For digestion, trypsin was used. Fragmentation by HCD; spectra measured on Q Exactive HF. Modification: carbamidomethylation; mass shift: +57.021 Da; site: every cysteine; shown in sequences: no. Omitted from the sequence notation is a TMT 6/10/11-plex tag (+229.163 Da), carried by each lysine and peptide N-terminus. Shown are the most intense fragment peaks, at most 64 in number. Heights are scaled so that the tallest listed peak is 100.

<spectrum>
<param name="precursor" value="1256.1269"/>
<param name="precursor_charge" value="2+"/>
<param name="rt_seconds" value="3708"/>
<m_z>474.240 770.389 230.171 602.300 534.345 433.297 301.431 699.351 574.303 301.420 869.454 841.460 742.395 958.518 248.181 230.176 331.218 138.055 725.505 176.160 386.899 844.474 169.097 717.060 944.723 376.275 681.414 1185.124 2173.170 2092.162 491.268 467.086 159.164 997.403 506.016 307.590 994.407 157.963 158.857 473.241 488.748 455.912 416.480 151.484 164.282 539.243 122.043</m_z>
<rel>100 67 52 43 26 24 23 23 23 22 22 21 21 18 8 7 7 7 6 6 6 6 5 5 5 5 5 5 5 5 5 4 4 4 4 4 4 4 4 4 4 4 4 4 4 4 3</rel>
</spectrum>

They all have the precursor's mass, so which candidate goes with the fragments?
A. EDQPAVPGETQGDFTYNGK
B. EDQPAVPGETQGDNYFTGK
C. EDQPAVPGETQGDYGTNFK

(B)

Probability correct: 0.99
Ion assignments:
ion	m/z
b2	474.240
b5	770.389
whole tag	230.171
b3	602.300
y3	534.345
y2	433.297
b4	699.351
a3	574.303
b6	869.454
a6	841.460
a5	742.395
y6	958.518
a1	331.218
y5	844.474
int PA	169.097
y1	376.275
y4	681.414